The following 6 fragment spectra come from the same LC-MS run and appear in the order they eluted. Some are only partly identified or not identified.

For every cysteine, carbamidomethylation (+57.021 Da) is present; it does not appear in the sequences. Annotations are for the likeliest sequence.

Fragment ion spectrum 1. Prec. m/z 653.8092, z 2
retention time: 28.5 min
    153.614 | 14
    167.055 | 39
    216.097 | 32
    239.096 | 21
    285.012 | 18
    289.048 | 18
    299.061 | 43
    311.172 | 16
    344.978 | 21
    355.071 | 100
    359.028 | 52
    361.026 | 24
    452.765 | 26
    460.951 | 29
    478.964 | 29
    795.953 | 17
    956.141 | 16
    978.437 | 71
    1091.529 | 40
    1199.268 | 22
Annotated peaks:
  216.10 b2
  311.17 b3-H2O
  978.44 y9
  1091.53 y10
Sequences that fit:
  NTLGETAEDTQK - about even

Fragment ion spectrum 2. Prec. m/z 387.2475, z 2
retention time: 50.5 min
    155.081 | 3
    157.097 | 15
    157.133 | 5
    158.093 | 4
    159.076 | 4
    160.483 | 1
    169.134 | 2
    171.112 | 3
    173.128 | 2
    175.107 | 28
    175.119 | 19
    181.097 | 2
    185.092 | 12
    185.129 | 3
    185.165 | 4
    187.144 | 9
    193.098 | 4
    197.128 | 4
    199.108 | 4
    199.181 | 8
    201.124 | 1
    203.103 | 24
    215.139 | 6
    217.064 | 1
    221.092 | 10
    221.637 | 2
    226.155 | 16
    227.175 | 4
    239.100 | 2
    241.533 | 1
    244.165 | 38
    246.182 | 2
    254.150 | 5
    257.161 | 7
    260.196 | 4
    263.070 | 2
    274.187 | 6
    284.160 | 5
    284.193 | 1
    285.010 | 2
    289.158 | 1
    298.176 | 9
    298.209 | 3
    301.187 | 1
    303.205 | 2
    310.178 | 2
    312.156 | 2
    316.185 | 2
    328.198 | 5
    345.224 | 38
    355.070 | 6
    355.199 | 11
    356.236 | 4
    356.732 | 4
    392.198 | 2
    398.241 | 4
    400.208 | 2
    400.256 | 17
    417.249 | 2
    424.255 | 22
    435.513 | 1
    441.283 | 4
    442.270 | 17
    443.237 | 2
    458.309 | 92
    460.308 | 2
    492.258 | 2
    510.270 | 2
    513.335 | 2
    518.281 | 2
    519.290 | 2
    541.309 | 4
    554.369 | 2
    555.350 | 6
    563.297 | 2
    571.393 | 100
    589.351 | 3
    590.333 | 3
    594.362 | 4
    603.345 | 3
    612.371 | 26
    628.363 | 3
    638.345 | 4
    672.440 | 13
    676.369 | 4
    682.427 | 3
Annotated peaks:
  157.13 internal LA-CO
  158.09 y1-NH3
  171.11 internal AV
  175.11 a2
  175.12 y1
  185.09 b2-H2O
  185.13 internal LA
  187.14 internal TI-CO
  197.13 internal TI-H2O
  199.18 internal IL-CO
  203.10 b2
  215.14 internal TI
  227.18 internal IL
  257.16 y2-NH3
  274.19 y2
  298.18 b3-H2O
  316.19 b3
  328.20 y3-NH3
  345.22 y3
  441.28 y4-NH3
  458.31 y4
  554.37 y5-NH3
  571.39 y5
  672.44 y6
Sequences that fit:
  TTILAVR - almost certain

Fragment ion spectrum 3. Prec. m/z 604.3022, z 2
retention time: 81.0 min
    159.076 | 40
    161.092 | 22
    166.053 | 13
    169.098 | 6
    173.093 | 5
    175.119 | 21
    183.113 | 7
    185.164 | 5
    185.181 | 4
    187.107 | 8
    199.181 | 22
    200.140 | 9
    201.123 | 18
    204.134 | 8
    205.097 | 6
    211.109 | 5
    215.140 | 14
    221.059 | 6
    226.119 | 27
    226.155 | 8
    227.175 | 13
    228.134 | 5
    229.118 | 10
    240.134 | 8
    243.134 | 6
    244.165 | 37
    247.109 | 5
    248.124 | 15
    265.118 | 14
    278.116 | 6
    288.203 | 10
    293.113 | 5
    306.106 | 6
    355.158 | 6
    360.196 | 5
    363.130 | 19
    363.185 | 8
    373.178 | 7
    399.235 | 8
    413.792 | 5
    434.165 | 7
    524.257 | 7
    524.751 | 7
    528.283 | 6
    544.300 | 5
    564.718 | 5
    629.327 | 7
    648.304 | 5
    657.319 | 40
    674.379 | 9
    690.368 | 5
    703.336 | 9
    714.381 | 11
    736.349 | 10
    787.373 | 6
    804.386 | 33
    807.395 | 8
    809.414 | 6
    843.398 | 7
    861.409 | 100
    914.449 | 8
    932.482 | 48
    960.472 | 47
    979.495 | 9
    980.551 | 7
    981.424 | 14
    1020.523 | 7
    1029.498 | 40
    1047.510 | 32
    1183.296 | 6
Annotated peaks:
  161.09 y2
  248.12 y3
  399.24 b3
  524.26 b9(2+)
  629.33 a5
  657.32 b5
  804.39 b6
  843.40 b7-H2O
  861.41 b7
  932.48 a8
  960.47 b8
  1029.50 b9-H2O
  1047.51 b9
Sequences that fit:
  RLEEEFGVSAA - almost certain

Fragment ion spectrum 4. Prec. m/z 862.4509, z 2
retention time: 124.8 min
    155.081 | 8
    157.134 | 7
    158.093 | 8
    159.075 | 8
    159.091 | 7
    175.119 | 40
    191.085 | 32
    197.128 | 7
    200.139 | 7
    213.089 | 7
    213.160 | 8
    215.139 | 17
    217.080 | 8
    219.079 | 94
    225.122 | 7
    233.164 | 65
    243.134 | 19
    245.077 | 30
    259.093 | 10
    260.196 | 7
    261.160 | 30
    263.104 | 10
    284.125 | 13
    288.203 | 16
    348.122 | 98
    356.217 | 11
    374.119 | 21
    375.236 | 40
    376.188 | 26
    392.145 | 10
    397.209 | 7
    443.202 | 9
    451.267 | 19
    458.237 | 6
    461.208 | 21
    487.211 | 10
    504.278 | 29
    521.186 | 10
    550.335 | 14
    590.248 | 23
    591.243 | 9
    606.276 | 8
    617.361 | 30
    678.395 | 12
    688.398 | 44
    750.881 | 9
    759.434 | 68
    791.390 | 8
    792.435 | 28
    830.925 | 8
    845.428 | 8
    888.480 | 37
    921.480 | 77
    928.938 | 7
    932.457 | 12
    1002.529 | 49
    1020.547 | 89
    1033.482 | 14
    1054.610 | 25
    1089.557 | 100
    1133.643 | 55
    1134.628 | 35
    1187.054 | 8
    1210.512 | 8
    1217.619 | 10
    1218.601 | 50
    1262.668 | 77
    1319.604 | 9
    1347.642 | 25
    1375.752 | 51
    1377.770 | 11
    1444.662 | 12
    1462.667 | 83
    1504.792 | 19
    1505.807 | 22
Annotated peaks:
  155.08 b2-CH4SO
  158.09 y1-NH3
  175.12 y1
  191.09 a2
  213.16 internal LV
  215.14 internal EI-CO
  219.08 b2
  225.12 internal EI-H2O
  243.13 internal EI
  284.13 b3-CH4SO
  288.20 y2
  348.12 b3
  356.22 internal IEL
  397.21 b4-CH4SO
  443.20 b4-H2O
  451.27 y3
  461.21 b4
  504.28 internal QVYL
  550.34 y4
  590.25 b5
  678.40 y5
  792.44 y6
  921.48 y7
  1002.53 y8-H2O
  1020.55 y8
  1133.64 y9
  1262.67 y10
  1375.75 y11
  1504.79 y12
  1505.81 y12 13C
Sequences that fit:
  M[+15.9949]AEIELVENQVYLR via the M+1 peak - highly likely

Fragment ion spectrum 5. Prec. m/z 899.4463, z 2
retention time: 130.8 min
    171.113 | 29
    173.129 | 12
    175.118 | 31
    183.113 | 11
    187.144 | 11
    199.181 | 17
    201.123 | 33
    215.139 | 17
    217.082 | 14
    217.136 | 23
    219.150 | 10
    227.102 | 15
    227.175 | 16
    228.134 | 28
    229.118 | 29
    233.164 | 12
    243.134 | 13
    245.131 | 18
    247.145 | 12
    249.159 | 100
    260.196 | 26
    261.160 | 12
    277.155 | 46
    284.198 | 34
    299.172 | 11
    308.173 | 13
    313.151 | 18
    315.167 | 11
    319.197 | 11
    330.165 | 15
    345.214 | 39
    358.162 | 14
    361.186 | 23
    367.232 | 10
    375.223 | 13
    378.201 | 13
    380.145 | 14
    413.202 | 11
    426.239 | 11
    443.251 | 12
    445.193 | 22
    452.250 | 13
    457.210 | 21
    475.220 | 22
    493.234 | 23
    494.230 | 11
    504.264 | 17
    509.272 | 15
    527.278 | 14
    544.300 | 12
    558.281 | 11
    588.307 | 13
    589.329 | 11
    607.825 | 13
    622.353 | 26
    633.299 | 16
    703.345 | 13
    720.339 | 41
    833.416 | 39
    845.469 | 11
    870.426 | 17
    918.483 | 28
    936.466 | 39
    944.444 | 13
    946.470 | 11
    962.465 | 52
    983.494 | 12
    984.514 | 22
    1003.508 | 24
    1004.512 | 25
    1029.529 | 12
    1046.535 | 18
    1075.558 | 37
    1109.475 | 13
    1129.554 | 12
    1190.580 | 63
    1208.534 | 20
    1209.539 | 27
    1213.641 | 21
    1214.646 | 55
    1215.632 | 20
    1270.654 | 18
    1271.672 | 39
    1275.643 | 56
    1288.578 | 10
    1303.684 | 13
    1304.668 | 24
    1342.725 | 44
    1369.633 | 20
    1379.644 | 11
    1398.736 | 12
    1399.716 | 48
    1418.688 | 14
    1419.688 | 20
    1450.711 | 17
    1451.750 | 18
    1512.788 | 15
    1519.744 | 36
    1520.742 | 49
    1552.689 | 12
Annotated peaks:
  249.16 a2
  260.20 y2
  277.16 b2
  330.17 internal TDL
  358.16 internal DIE
  375.22 y3
  378.20 b3
  380.15 internal YTD
  443.25 internal IELS
  445.19 internal TDLD
  475.22 b4-H2O
  493.23 b4
  504.26 y4
  588.31 b5-H2O
  633.30 y5
  720.34 y6
  833.42 y7
  944.44 y8-H2O
  962.47 y8
  1075.56 y9
  1190.58 y10
  1303.68 y11
  1418.69 y12
  1419.69 y12 13C
  1519.74 y13
  1520.74 y13 13C
Sequences that fit:
  LYTDLDIELSEEDLK via the M+2 peak - almost certain

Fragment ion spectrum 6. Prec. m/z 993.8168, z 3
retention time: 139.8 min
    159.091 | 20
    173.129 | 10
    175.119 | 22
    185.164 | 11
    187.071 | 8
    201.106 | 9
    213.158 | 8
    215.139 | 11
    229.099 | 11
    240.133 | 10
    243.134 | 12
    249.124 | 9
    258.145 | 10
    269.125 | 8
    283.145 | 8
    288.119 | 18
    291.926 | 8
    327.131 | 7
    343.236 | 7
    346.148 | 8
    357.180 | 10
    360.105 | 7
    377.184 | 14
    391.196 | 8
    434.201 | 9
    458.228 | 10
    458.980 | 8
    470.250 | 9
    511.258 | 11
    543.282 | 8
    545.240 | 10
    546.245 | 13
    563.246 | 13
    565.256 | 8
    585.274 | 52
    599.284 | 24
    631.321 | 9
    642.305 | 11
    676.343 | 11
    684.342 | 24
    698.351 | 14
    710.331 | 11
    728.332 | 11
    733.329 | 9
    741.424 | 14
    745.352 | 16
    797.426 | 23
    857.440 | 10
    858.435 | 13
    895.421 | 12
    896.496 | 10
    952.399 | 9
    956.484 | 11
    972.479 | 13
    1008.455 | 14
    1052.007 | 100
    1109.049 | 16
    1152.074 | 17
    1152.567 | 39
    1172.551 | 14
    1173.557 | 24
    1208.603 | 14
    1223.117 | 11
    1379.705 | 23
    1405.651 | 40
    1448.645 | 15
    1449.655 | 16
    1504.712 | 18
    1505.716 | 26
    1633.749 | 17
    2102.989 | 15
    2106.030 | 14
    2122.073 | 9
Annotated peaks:
  175.12 y1
  185.16 internal VI-CO
  187.07 internal GE
  201.11 internal PM-CO
  213.16 internal VI
  215.14 internal EI-CO
  229.10 internal PM
  243.13 internal EI
  249.12 internal FT
  288.12 internal TGE
  377.18 b4
  391.20 y3
  434.20 b5
  545.24 b6-H2O
  546.25 b6-H2O 13C
  563.25 b6
  585.27 y5
  599.28 internal PMLQE
  676.34 b7
  684.34 y6
  698.35 internal PMLQEV
  745.35 b8-H2O
  797.43 y7
  858.44 b9-H2O
  896.50 y8
  1052.01 y18(2+)
  1152.07 y20(2+)
  1152.57 y20(2+) 13C
  1208.60 y21(2+)
  1405.65 y12
  1504.71 y13
  1505.72 y13 13C
  1633.75 y14
  2102.99 y18
Sequences that fit:
  GAFTGEISIPMLQEVGCEYVIVGHSER via the M+1 peak - almost certain

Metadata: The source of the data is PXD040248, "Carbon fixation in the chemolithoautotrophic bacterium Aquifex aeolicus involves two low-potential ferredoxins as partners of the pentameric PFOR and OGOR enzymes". Material from Aquifex aeolicus was analysed. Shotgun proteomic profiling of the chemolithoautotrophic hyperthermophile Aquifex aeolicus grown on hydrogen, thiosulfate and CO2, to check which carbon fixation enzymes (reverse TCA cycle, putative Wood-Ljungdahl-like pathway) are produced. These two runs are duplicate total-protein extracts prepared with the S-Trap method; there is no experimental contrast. The sample: strain: VF5; material: cells; medium: SME mineral medium with thiosulfate under H2/CO2; time: late exponential phase; extract: total protein extract (5% SDS), S-Trap digestion. The digest was prepared with trypsin. Instrument: Q Exactive; fragmentation: HCD.